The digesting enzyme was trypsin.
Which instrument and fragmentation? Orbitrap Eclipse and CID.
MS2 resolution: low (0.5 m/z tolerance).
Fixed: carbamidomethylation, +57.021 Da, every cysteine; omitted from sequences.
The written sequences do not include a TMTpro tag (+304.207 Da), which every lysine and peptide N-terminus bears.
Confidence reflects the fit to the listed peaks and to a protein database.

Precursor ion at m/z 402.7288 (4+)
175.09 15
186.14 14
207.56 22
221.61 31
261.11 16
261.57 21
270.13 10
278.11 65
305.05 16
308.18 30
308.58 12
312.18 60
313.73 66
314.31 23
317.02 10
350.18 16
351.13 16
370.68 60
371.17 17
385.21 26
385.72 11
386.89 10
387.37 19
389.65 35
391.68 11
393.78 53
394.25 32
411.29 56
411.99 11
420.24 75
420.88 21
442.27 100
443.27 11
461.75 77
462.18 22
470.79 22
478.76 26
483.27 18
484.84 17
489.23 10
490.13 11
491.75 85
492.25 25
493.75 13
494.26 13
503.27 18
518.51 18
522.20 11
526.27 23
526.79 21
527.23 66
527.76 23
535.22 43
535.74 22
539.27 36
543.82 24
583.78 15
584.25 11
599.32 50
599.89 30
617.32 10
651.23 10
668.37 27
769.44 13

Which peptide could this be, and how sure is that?
- HLANVTEQVHR - 0.99

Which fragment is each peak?
175.09 = y1 | 221.61 = b1^2 | 278.11 = b2^2 | 312.18 = y2 | 313.73 = b3^2 | 370.68 = b4^2 | 385.21 = y6^2 | 389.65 = y10^3 | 411.29 = y3 | 420.24 = b5^2 | 442.27 = b1 | 443.27 = b1 13C | 470.79 = b6^2 | 491.75 = y8^2 | 527.76 = y9^2 | 535.22 = b7^2 | 539.27 = y4 | 583.78 = y10^2 | 599.32 = b8^2 | 668.37 = y5 | 769.44 = y6

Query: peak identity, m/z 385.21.
m/z 385.21: y6^2, the last 6 residues (TEQVHR), charge 2+.

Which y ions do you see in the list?
y1, y2, y3, y4, y5, y6, y8, y9 and y10.